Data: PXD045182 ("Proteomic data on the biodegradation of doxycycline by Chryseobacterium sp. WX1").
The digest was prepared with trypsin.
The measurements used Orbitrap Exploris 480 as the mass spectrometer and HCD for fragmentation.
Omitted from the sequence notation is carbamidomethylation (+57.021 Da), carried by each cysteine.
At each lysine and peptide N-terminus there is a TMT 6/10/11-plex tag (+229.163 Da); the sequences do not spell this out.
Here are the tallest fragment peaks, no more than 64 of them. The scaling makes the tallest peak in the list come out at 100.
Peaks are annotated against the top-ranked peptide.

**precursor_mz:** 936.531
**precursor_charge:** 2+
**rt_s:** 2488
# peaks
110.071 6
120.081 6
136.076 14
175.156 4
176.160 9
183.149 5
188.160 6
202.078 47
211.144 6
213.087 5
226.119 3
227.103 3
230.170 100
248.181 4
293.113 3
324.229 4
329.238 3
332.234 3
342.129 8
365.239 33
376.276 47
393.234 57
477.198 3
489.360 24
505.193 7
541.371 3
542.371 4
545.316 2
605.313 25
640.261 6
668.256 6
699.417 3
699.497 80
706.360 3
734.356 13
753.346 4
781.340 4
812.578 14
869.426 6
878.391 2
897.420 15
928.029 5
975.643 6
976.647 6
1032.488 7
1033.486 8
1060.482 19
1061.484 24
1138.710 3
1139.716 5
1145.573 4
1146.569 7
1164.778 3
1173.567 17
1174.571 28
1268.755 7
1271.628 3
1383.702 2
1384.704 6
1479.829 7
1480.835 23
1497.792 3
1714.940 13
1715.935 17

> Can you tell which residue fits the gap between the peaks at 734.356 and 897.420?
The difference is 163.064, which corresponds to tyrosine (Y), residue mass 163.063.

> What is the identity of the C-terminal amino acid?
Lysine, written K.

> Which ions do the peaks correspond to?
m/z 136.076: imm(Y)
m/z 183.149: LP-CO internal
m/z 211.144: LP internal
m/z 213.087: PD internal
m/z 230.170: cleaved tag
m/z 293.113: EY internal
m/z 324.229: LPI internal
m/z 342.129: PDE internal
m/z 365.239: a1
m/z 376.276: y1
m/z 393.234: b1
m/z 489.360: y2
m/z 505.193: PDEY internal
m/z 605.313: b3
m/z 668.256: PDEYY internal
m/z 699.497: y4
m/z 706.360: a4
m/z 734.356: b4
m/z 781.340: PDEYYL internal
m/z 812.578: y5
m/z 869.426: a5
m/z 897.420: b5
m/z 975.643: y6
m/z 976.647: y6 M+1
m/z 1032.488: a6
m/z 1033.486: a6 M+1
m/z 1060.482: b6
m/z 1061.484: b6 M+1
m/z 1138.710: y7
m/z 1145.573: a7
m/z 1173.567: b7
m/z 1383.702: b9
m/z 1479.829: y10

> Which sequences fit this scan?
YPDEYYLPIIK (99%)